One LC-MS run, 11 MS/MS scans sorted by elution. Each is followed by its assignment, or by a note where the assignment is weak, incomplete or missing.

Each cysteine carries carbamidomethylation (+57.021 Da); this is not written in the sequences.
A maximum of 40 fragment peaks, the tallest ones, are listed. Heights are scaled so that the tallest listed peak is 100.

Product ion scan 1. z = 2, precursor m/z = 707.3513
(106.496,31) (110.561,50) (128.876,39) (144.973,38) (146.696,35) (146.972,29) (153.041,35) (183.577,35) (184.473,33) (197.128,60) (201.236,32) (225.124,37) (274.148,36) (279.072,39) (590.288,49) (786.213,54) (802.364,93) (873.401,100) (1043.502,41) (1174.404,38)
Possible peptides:
1. QLEGIAPDSEQAR - fairly confident
Interpreted peaks:
m/z 590.288: y5
m/z 802.364: y7
m/z 873.401: y8
m/z 1043.502: y10
m/z 225.124: b2-NH3

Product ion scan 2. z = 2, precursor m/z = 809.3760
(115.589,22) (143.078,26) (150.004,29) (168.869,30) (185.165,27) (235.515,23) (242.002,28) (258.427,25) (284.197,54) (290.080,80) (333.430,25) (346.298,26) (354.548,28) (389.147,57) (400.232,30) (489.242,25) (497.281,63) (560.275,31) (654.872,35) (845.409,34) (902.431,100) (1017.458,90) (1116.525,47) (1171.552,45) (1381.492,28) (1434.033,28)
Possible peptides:
1. LVCEVDGGDLAQEGR - fairly confident
Interpreted peaks:
m/z 489.242: y4
m/z 560.275: y5
m/z 845.409: y8
m/z 902.431: y9
m/z 1017.458: y10
m/z 1116.525: y11
m/z 185.165: a2
m/z 389.147: int VCE

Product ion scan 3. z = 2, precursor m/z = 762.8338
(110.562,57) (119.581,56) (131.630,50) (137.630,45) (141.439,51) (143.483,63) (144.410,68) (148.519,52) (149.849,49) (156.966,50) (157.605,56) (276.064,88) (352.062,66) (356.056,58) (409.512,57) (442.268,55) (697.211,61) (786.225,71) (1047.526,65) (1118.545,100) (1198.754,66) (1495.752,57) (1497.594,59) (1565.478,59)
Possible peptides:
1. DCMAANTEAGVMVR - tentative
Interpreted peaks:
m/z 1047.526: y10
m/z 1118.545: y11
m/z 276.064: b2

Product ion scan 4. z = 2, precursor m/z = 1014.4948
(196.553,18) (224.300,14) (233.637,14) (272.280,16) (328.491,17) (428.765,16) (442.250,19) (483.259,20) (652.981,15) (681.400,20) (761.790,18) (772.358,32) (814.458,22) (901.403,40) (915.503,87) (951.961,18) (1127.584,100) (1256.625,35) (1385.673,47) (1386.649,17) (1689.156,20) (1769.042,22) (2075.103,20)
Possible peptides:
1. ITQYHEEPDTPCVLGLR - fairly confident
Interpreted peaks:
m/z 814.458: y7
m/z 915.503: y8
m/z 1127.584: y10
m/z 1256.625: y11
m/z 1385.673: y12
m/z 772.358: b6
m/z 901.403: b7

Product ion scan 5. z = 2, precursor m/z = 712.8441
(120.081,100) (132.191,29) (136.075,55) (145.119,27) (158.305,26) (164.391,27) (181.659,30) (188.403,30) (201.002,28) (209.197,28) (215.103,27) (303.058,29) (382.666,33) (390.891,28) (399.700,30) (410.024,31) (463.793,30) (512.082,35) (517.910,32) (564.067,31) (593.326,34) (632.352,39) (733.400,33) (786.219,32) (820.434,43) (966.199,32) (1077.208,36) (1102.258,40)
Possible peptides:
1. VDFDQSTGVAVMR - fairly confident
Interpreted peaks:
m/z 632.352: y6
m/z 733.400: y7
m/z 820.434: y8
m/z 215.103: b2
m/z 120.081: imm F

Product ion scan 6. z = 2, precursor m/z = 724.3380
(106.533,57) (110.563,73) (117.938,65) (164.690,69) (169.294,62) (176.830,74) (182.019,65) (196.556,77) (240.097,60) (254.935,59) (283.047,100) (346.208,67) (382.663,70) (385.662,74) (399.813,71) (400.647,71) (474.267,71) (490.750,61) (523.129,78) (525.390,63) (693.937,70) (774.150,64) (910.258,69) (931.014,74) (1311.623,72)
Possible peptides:
1. [Gln->pyro-Glu]-QQLSEEFEQAQK - fairly confident
Interpreted peaks:
m/z 346.208: y3
m/z 474.267: y4
m/z 240.097: b2

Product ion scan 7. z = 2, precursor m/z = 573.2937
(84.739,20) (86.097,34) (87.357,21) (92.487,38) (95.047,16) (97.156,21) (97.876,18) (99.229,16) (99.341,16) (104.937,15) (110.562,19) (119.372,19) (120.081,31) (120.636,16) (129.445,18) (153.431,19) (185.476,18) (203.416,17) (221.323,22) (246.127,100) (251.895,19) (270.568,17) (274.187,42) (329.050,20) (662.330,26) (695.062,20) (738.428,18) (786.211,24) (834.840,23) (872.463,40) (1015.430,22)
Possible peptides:
1. CLPLCLDVR - fairly confident
Interpreted peaks:
m/z 274.187: y2
m/z 662.330: y5
m/z 872.463: y7
m/z 246.127: a2
m/z 86.097: imm L/I

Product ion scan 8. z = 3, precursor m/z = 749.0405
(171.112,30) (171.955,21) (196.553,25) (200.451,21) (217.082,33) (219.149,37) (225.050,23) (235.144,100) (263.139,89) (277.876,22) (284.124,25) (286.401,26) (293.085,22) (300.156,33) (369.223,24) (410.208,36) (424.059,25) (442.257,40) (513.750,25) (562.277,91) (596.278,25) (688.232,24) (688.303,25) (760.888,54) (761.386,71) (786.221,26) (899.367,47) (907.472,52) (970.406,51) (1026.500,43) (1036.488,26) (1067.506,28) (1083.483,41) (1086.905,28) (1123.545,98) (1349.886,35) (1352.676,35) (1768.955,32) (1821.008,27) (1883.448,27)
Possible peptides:
1. VYFVTDPAATLCHSSLNPPR - fairly confident
Interpreted peaks:
m/z 369.223: y3
m/z 907.472: y8
m/z 1067.506: y9
m/z 1352.676: y12
m/z 760.888: y14(2+)
m/z 263.139: b2
m/z 410.208: b3
m/z 235.144: a2
m/z 284.124: int DPA
m/z 761.386: y14(2+) iso1

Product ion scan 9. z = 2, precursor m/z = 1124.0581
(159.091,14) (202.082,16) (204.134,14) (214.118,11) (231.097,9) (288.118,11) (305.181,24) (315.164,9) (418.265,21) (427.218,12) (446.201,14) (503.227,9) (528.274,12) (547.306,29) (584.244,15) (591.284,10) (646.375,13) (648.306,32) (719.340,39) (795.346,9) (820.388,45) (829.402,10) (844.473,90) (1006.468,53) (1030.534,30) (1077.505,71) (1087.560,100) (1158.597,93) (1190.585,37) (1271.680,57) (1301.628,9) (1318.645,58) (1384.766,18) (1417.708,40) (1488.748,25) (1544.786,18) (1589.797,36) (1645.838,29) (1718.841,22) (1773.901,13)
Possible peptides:
1. TEGWGATCLLAGGEPTVELTGK - fairly confident
Interpreted peaks:
m/z 204.134: y2
m/z 305.181: y3
m/z 418.265: y4
m/z 547.306: y5
m/z 646.375: y6
m/z 844.473: y8
m/z 1030.534: y10
m/z 1087.560: y11
m/z 1158.597: y12
m/z 1271.680: y13
m/z 1384.766: y14
m/z 1544.786: y15
m/z 1645.838: y16
m/z 1773.901: y18
m/z 231.097: b2
m/z 288.118: b3
m/z 584.244: b6-H2O
m/z 427.218: int EPTV
m/z 159.091: imm W

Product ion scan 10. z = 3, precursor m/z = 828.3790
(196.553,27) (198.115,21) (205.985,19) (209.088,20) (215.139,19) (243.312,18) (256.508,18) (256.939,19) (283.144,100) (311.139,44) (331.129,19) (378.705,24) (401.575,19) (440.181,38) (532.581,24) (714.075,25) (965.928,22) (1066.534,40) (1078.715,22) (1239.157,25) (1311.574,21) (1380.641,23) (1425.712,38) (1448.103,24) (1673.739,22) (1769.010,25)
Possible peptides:
1. YFEITDECPYVHYLNTFGSK - fairly confident
Interpreted peaks:
m/z 1066.534: y9
m/z 1425.712: y12
m/z 965.928: y16(2+)
m/z 311.139: b2
m/z 440.181: b3
m/z 283.144: a2

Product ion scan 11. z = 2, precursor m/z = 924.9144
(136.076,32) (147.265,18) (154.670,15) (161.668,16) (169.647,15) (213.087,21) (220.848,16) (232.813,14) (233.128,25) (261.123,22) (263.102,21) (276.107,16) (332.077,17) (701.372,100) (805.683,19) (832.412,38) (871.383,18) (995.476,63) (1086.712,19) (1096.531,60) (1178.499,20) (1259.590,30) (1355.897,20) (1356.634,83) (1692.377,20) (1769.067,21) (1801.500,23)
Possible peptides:
1. ETFDPYTYMPFGAGPR - fairly confident
Interpreted peaks:
m/z 701.372: y7
m/z 832.412: y8
m/z 995.476: y9
m/z 1096.531: y10
m/z 1259.590: y11
m/z 1356.634: y12
m/z 213.087: b2-H2O
m/z 233.128: int PY-CO
m/z 261.123: int PY
m/z 263.102: int FD
m/z 136.076: imm Y

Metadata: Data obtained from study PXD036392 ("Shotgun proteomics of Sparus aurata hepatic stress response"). Biological source: Sparus aurata. Experimental condition: material: liver; trial: net handling; time: 45 days. The proteins underwent trypsin digestion. Tandem mass spectra were obtained on Q Exactive.